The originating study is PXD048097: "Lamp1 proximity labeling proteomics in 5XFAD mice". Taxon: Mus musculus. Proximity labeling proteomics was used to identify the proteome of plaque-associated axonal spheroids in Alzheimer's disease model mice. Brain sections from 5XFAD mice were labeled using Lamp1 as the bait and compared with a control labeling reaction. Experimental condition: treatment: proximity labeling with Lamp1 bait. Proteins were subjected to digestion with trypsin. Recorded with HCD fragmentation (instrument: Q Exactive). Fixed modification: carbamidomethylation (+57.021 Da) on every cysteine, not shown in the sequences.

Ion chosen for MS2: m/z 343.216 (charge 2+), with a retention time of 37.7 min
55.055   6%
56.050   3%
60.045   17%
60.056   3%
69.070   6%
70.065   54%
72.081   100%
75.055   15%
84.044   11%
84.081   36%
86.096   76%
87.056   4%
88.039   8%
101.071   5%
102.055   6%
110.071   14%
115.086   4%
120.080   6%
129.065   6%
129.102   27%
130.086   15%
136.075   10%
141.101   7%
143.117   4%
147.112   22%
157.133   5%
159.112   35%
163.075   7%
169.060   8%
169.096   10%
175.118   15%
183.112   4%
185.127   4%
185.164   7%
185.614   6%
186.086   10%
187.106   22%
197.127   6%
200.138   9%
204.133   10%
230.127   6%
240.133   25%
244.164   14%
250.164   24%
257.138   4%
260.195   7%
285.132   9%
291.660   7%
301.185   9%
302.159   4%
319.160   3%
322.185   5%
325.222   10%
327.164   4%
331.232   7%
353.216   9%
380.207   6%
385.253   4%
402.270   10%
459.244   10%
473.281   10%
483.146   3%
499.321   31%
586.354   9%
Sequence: VSPAALK (confidence 0.99)
Mods: none
Elemental formula: C31H56N8O9
Calculated monoisotopic mass: 684.4170 Da
Bonds covered: 6 of 6
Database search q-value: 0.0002
From protein: Pyrroline-5-carboxylate reductase 2 (Pycr2, Q922Q4)
Species: Mus musculus
Fragment assignments: 147.112 = y1, 260.195 = y2, 331.232 = y3, 402.270 = y4, 499.321 = y5, 250.164 = y5 2+, 586.354 = y6, 187.106 = b2, 129.102 = y1-H2O, 130.086 = y1-NH3, 169.096 = b2-H2O, 159.112 = a2, 157.133 = int AL-CO, 185.127 = int AL, 240.133 = int PAA, 327.164 = int SPAA, 353.216 = int PAAL, 60.045 = imm(S), 70.065 = imm(P), 72.081 = imm(V), 84.081 = imm(K-NH3), 86.096 = imm(L/I)